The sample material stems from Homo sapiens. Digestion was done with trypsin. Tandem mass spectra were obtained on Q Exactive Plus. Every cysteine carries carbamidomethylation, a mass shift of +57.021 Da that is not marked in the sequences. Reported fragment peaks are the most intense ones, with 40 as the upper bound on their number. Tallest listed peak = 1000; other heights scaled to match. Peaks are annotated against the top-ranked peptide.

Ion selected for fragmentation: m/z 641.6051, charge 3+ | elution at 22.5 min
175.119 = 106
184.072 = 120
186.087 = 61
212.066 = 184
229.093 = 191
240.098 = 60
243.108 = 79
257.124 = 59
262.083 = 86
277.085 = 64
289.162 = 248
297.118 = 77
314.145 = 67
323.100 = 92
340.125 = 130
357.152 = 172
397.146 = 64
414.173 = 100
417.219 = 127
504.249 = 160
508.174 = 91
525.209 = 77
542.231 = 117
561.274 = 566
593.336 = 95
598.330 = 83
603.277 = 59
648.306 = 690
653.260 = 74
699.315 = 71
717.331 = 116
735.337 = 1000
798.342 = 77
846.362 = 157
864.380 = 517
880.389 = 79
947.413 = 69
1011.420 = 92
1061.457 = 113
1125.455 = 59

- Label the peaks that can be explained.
  175.119: y1
186.087: QG internal
212.066: b2-NH3
229.093: b2
243.108: NQ internal
257.124: QQ internal
262.083: NM(ox) internal
277.085: M(ox)E internal
289.162: y3
314.145: QGQ internal
340.125: b3-NH3
357.152: b3
397.146: b4-NH3
414.173: b4
417.219: y4
504.249: y5
525.209: b5-NH3
542.231: b5
561.274: y6
648.306: y7
653.260: b6-NH3
717.331: y8-H2O
735.337: y8
798.342: b7
846.362: y9-H2O
864.380: y9
947.413: y10-CH4SO
1011.420: y10
1061.457: y11-CH4SO
1125.455: y11

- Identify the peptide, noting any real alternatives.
  NNQGQQQNM(ox)ESSGSQGGR
Confidence: 0.99

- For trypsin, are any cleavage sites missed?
  No, none.

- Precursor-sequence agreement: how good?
  The theoretical value, m/z 641.6050, yields a relative error of +0.1 ppm.